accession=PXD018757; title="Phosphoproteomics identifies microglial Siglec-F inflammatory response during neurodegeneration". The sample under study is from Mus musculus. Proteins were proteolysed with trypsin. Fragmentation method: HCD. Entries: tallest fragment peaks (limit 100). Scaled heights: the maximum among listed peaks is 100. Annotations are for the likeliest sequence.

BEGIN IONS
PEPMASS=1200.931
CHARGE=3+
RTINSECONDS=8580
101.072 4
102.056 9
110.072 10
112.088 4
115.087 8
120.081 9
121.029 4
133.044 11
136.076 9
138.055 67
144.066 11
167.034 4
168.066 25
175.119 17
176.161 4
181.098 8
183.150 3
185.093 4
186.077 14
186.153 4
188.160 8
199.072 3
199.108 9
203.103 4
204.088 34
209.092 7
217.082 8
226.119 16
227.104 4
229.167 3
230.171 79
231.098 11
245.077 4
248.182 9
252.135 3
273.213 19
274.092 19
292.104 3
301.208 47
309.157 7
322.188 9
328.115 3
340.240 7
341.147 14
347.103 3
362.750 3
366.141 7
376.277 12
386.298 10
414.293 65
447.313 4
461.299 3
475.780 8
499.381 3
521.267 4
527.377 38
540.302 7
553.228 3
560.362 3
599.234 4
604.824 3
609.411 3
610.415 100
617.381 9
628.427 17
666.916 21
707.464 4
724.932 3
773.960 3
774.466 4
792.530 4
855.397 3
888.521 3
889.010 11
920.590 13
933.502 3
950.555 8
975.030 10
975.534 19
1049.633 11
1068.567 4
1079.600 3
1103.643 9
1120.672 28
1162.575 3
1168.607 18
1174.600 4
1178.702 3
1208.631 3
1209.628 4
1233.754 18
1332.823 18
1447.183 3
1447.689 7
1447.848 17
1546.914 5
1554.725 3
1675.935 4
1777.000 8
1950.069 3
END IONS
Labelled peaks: 175.12 is y1 +R; 322.19 is y2 +F; 792.53 is y4 +LK[+229.1629]; 920.59 is y5 +Q; 1049.63 is y6 +E; 1120.67 is y7 +A; 1233.75 is y8 +I; 617.38 is y8 2+; 1332.82 is y9 +V; 666.92 is y9 2+; 1447.85 is y10 +D; 1546.91 is y11 +V; 773.96 is y11 2+; 1777.00 is y13 +TE; 889.01 is y13 2+; 975.03 is y15 2+ +GD; 1447.18 is y23 2+; 301.21 is b1 +[+229.1629]-A; 414.29 is b2 +L; 527.38 is b3 +L; 933.50 is b6 +T[+79.9663]PQ; 1103.64 is y7-NH3; 610.42 is b4-H3PO4; 707.46 is b5-H3PO4; 950.56 is b7-H3PO4; 1079.60 is b8-H3PO4; 1208.63 is b9-H3PO4; 1554.73 is b12-H3PO4; 273.21 is a1; 386.30 is a2; 499.38 is a3; 199.07 is DT-H2O internal; 203.10 is TE-CO internal; 217.08 is DT internal; 226.12 is PQ internal; 231.10 is TE internal; 245.08 is DE internal; 341.15 is PQD internal; 347.10 is C[+57.0215]AD internal; 599.23 is PQDEE internal; 101.07 is immonium Q; 102.06 is immonium E; 112.09 is immonium R-NH3; 120.08 is immonium F; 133.04 is immonium C(cam); 230.17 is cleaved tag; 774.47 is y11 2+ isotope; 975.53 is y15 2+ isotope; 1209.63 is b9-H3PO4 isotope; 1447.69 is y23 2+ isotope
Leading candidate: [+229.1629]-ALLT[+79.9663]PQDEEC[+57.0215]ADGDTEVDVIAEQLK[+229.1629]FR
Chance of being right: 0.99
Alternatives: nothing close
Formula: C146[13C]8H249N36[15N]2O56PS
Calculated mass: 3599.7472 Da
Share of listed intensity explained: 64%
Backbone bonds with an ion: 17 of 26
Protein's organism: Mus musculus